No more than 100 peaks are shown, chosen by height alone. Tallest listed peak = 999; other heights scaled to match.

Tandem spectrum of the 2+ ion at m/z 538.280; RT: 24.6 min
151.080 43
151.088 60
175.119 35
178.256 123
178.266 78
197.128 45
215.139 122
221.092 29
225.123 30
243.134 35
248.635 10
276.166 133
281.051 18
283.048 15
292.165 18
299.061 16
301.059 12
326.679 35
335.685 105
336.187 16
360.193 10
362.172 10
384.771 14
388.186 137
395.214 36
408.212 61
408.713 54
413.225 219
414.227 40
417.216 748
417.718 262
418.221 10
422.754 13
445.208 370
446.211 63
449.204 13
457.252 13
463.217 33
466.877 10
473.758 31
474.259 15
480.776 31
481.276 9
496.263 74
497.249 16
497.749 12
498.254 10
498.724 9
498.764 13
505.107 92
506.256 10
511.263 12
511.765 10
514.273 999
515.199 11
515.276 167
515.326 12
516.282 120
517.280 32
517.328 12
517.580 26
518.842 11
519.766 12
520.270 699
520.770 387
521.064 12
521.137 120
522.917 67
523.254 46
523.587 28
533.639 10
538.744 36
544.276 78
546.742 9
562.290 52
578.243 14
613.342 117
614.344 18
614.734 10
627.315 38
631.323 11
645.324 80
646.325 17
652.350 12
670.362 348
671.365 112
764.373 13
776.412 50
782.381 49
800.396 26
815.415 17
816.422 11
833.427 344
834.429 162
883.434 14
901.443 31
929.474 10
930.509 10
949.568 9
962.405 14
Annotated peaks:
m/z 175.119: y(1) +R
m/z 276.166: y(2) +T
m/z 413.225: y(3) +H
m/z 514.273: y(4) +T
m/z 613.342: y(5) +V
m/z 670.362: y(6) +G
m/z 335.685: y(6)^2
m/z 833.427: y(7) +Y
m/z 417.216: y(7)^2
m/z 473.758: y(8)^2 +I
m/z 243.134: b(2) +EI
m/z 463.217: b(4) +YG
m/z 562.290: b(5) +V
m/z 800.396: b(7) +TH
m/z 901.443: b(8) +T
m/z 395.214: y(3)-18
m/z 496.263: y(4)-18
m/z 497.249: y(4)-17
m/z 248.635: y(4)-18^2
m/z 652.350: y(6)-18
m/z 326.679: y(6)-18^2
m/z 815.415: y(7)-18
m/z 408.212: y(7)-18^2
m/z 929.474: y(8)-17
m/z 225.123: b(2)-18
m/z 388.186: b(3)-18
m/z 445.208: b(4)-18
m/z 544.276: b(5)-18
m/z 645.324: b(6)-18
m/z 782.381: b(7)-18
m/z 883.434: b(8)-18
m/z 215.139: a(2)
m/z 221.092: internal YG
m/z 336.187: y(6)^2 iso1
m/z 408.713: y(7)-18^2 iso1
m/z 414.227: y(3) iso1
m/z 417.718: y(7)^2 iso1
m/z 418.221: y(7)^2 iso2
m/z 446.211: b(4)-18 iso1
m/z 474.259: y(8)^2 iso1
m/z 498.254: y(4)-17 iso1
m/z 515.276: y(4) iso1
m/z 516.282: y(4) iso2
m/z 614.344: y(5) iso1
m/z 646.325: b(6)-18 iso1
m/z 671.365: y(6) iso1
m/z 816.422: y(7)-18 iso1
m/z 834.429: y(7) iso1
Rank 1: EIYGVTHTR (0.99)
Elemental formula: C47H74N14O15
Monoisotopic mass: 1074.5458 Da
Bonds covered: 8 of 8
Species: Homo sapiens
Measured neutral mass: 1074.545 Da

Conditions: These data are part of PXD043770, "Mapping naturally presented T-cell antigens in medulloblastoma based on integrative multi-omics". This sample is of Homo sapiens origin. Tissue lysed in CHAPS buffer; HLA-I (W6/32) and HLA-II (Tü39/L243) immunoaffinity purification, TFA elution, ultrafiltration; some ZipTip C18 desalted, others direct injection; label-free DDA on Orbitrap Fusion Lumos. Recorded for this sample: material: brain tumor tissue; clinical group: medulloblastoma; extract: HLA class I immunoprecipitation (W6/32). The samples were not digested with a protease. Spectra were acquired by CID fragmentation; the instrument was Orbitrap Fusion Lumos.